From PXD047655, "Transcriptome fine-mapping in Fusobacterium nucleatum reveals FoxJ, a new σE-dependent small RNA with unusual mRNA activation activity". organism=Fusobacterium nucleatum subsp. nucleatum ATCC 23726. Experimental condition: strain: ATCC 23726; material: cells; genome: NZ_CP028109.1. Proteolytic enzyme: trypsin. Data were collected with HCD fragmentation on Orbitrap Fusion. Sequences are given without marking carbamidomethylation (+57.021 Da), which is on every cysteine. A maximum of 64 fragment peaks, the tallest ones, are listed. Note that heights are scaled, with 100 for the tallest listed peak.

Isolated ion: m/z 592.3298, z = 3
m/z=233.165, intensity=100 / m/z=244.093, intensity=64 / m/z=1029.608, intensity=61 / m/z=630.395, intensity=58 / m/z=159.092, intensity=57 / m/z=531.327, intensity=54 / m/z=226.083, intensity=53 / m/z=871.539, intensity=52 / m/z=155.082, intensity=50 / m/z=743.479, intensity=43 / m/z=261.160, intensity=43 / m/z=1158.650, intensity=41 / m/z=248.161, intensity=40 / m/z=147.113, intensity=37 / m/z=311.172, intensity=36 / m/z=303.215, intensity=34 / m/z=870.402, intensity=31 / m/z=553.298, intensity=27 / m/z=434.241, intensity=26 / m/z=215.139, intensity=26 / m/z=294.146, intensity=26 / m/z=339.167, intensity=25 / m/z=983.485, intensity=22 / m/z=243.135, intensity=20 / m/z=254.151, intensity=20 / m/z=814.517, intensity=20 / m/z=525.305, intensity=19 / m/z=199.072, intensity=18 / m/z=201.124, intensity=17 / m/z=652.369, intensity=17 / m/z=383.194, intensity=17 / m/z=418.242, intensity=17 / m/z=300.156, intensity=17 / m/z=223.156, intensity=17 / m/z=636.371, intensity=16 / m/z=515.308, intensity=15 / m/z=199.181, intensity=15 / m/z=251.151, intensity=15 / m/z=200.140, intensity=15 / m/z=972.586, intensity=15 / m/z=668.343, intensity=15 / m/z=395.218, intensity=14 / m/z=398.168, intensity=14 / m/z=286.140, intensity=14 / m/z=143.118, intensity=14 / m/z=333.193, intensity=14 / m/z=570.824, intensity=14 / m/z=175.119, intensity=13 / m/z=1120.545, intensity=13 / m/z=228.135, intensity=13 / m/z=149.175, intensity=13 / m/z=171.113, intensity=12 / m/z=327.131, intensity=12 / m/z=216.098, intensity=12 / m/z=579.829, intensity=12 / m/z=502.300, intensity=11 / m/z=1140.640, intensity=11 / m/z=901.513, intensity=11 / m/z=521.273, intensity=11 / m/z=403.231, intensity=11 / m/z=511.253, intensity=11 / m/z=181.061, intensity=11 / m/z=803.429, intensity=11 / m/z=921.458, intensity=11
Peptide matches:
1) ENIFLEGTGALVLDRK, firm, 99%
Modifications: none | Chemical formula: C79H131N21O25 | Theoretical neutral mass: 1773.9625 Da | Intensity explained: 56% | Bond coverage: 13 of 15 | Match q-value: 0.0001 | Source protein: Amidinotransferase (HMPREF0397_0388, D5RB03) | Taxon: Fusobacterium nucleatum | Measured neutral mass: 1773.968 Da
Peak assignments:
- IF-CO internal, 233.165
- b2, 244.093
- y10, 1029.608
- y5, 630.395
- y4, 531.327
- b2-H2O, 226.083
- y8, 871.539
- y6, 743.479
- IF internal, 261.160
- y11, 1158.650
- y1, 147.113
- y2, 303.215
- LE-CO internal, 215.139
- b3-H2O, 339.167
- LE internal, 243.135
- y7, 814.517
- y3, 418.242
- LEG internal, 300.156
- y12^2, 636.371
- y10^2, 515.308
- NI-CO internal, 200.140
- y9, 972.586
- y11-H2O^2, 570.824
- NI internal, 228.135
- a2, 216.098
- y11^2, 579.829
- y11-H2O, 1140.640